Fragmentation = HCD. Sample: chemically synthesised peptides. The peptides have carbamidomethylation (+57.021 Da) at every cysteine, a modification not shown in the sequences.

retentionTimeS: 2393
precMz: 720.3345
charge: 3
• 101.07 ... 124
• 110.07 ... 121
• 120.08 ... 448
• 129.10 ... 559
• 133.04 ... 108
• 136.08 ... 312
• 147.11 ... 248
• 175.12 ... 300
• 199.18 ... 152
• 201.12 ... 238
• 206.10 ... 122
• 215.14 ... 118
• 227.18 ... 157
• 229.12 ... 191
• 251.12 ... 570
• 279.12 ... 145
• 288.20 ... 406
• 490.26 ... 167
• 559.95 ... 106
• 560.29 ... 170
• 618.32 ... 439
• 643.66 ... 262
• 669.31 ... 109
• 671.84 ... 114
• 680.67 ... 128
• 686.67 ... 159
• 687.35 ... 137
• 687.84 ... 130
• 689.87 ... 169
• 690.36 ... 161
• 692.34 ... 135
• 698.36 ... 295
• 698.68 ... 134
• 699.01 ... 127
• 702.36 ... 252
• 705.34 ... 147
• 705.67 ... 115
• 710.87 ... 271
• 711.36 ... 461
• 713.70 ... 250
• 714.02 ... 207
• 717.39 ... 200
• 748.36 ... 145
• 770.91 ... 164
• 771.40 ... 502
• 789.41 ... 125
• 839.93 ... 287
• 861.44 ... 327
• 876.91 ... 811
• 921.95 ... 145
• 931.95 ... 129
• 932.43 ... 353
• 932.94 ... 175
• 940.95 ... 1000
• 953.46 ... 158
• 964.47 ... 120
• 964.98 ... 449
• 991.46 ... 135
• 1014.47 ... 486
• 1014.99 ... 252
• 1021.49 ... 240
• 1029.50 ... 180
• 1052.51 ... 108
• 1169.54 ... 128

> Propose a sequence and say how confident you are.
MFQGQRGWFCGSVSQDLR
Assignment confidence: near certain, 99%

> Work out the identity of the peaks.
101.07  imm Q
120.08  imm F
133.04  imm C(cam)
175.12  y1
201.12  int DL-CO
229.12  int DL
251.12  a2
279.12  b2
288.20  y2
618.32  y5
669.31  y11-NH3++
717.39  y6
748.36  b6
861.44  y8
876.91  y15++
931.95  y16-H2O++
932.43  y16-NH3++
940.95  y16++
991.46  b8
1014.47  y17++
1021.49  y9

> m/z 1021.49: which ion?
The ion y9 accounts for m/z 1021.49: the last 9 residues (CGSVSQDLR), charge 1+.

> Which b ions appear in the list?
b2, b6 and b8.